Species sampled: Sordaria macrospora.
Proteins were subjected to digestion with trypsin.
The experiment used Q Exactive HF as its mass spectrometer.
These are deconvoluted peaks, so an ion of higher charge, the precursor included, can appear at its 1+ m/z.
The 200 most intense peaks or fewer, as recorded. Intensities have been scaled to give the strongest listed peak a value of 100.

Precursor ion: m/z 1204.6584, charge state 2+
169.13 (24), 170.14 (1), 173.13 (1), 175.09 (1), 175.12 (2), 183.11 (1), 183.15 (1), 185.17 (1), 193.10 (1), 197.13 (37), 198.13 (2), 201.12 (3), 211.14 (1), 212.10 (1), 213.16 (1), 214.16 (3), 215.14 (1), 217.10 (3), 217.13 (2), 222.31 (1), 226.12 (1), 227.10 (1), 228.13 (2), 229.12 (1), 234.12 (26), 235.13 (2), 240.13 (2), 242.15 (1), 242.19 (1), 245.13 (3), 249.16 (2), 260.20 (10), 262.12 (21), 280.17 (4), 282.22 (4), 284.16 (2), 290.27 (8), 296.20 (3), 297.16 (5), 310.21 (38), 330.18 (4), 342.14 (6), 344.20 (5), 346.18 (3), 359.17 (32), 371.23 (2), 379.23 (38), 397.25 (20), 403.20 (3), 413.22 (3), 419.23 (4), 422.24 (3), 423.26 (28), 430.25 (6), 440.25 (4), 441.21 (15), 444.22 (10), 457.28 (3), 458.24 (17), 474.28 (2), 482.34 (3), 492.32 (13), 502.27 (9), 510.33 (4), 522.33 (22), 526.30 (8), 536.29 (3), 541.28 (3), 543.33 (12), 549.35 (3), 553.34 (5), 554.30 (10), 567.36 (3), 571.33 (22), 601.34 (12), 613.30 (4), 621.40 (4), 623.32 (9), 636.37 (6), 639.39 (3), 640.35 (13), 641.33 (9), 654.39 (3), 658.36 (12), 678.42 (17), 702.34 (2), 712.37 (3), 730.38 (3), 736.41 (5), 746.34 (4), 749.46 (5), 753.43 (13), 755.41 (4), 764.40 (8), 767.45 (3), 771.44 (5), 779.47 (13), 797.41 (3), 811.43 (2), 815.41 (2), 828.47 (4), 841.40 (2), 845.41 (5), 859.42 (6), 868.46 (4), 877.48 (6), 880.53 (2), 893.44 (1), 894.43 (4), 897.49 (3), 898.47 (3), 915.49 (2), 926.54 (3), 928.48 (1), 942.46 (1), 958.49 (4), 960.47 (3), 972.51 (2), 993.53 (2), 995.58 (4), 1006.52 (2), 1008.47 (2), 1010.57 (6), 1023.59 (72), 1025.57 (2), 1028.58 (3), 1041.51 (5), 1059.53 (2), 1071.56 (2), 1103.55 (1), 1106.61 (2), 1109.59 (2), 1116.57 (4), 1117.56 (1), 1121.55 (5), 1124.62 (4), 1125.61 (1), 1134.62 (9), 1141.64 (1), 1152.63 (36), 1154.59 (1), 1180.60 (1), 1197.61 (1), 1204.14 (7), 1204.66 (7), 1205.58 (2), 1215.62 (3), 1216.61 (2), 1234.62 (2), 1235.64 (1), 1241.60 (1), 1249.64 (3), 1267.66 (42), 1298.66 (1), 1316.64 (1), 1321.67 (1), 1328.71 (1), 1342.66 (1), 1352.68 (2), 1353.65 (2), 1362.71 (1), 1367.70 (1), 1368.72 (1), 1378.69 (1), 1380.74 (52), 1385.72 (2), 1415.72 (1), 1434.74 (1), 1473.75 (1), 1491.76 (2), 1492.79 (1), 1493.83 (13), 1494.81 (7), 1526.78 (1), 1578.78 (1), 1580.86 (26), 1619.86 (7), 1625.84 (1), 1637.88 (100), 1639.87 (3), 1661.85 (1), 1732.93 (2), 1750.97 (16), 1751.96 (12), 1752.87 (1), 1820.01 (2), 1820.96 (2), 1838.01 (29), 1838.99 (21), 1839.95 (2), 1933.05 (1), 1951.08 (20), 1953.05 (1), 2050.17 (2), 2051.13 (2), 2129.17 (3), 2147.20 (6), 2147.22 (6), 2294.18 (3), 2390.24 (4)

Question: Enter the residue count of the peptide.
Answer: It contains 22 residues.

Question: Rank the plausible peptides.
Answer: NFPVLSIGSLLDEPFTGVVYLK
ID confidence: 99%

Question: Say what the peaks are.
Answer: y15 1637.88 | y9 1023.59 | y12 1380.74 | y11 1267.66 | int(PVL) 310.21 | int(PV) 197.13 | y10 1152.63 | b3 359.17 | y17 1838.01 | y3 423.26 | y14 1580.86 | a2 234.12 | int(PV-CO) 169.13 | b5 571.33 | y4 522.33 | b2 262.12 | int(PVLS) 397.25 | y18 1951.08 | b4 458.24 | y6 678.42 | y16 1750.97 | b4-NH3 441.21 | y13 1493.83 | b7-H2O 753.43 | y7 779.47 | b6-H2O 640.35 | int(PFTGVV) 601.34 | a5 543.33 | b6 658.36 | b5-NH3 554.30 | y2 260.20 | y10-H2O 1134.62 | int(PFTGV) 502.27 | b6-NH3 641.33 | parent++ 1204.66 | y15-H2O 1619.86 | y20 2147.20 | b10-H2O 1010.57 | a4 430.25 | b3-NH3 342.14 | b7 771.44 | int(FPV) 344.20 | int(GVVY) 419.23 | y5 621.40 | int(PVLSI) 510.33 | b8 828.47 | int(PVLSIG) 567.36 | int(FPVL) 457.28 | int(FP) 245.13 | b9-H2O 897.49 | int(LS) 201.12 | y11-H2O 1249.64 | b10 1028.58 | int(PFTG) 403.20 | int(PFT) 346.18 | y8 926.54 | b9-NH3 898.47 | b9 915.49 | y17-NH3 1820.96 | int(FP-CO) 217.13 | int(LSIG) 371.23 | y19 2050.17 | b8-NH3 811.43 | int(PV) iso1 198.13 | a2 iso1 235.13 | y19++ 1025.57 | int(PV-CO) iso1 170.14 | b13-NH3 1368.72 | y2-H2O 242.19 | int(LS-H2O) 183.11 | int(LS-CO) 173.13 | int(LD) 229.12 | int(VL-CO) 185.17 | int(EP) 227.10 | int(VL) 213.16

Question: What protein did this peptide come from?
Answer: 4-amino-5-hydroxymethyl-2-methylpyrimidine phosphate synthase (SMACR_07852, A0A8S8ZRN8), residues 74 to 95.